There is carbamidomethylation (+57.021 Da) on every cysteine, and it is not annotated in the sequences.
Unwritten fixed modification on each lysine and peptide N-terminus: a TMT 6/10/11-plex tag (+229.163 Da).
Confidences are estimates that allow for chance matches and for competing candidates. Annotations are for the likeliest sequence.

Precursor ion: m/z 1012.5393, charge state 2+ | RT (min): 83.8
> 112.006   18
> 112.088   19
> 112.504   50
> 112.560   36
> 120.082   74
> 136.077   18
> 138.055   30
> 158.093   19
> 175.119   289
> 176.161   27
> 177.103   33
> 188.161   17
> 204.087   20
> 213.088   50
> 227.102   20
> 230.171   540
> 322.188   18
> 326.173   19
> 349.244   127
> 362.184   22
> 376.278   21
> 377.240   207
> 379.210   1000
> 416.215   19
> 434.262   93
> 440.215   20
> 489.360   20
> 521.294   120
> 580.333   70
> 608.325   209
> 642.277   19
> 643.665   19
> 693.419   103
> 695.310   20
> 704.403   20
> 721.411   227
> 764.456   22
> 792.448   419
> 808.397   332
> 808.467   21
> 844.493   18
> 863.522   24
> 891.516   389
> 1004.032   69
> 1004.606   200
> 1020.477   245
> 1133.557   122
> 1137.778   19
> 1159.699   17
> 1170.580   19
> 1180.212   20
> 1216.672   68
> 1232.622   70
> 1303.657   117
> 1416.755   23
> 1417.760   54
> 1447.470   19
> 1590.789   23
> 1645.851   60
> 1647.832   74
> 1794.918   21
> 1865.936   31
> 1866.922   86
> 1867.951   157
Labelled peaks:
m/z 379.210: y3
m/z 230.171: cleaved tag
m/z 792.448: b6
m/z 891.516: b7
m/z 808.397: y7
m/z 175.119: y1
m/z 1020.477: y9
m/z 721.411: b5
m/z 608.325: b4
m/z 377.240: b1
m/z 1004.606: b8
m/z 349.244: a1
m/z 1133.557: y10
m/z 521.294: b3
m/z 1303.657: y12
m/z 693.419: a5
m/z 434.262: b2
m/z 120.082: immonium F
m/z 1647.832: y16
m/z 1232.622: y11
m/z 580.333: a4
m/z 1004.032: precursor-NH3^2
m/z 1216.672: b10
m/z 1645.851: b14
m/z 213.088: internal PD
m/z 863.522: a7
m/z 1416.755: y13
m/z 362.184: y3-NH3
m/z 764.456: a6
m/z 695.310: y6
m/z 440.215: internal PDLN
m/z 326.173: internal LPD
m/z 642.277: internal PDLNSD
m/z 112.088: immonium R-NH3
m/z 158.093: y1-NH3
m/z 322.188: y2
Sequence: FGSSLAVLPDLNSDGFR
Est. probability: 99%
Modifications: only the fixed ones; Calculated mass: 2023.0577 Da; Precursor error: +3.1 ppm; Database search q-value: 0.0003; Precursor neutral mass: 2023.064 Da

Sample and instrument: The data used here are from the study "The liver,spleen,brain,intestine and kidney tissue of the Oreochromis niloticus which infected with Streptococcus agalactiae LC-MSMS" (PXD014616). This one is from Oreochromis niloticus niloticus. The digestion used trypsin. Precursors were fragmented using HCD; instrument: Q Exactive.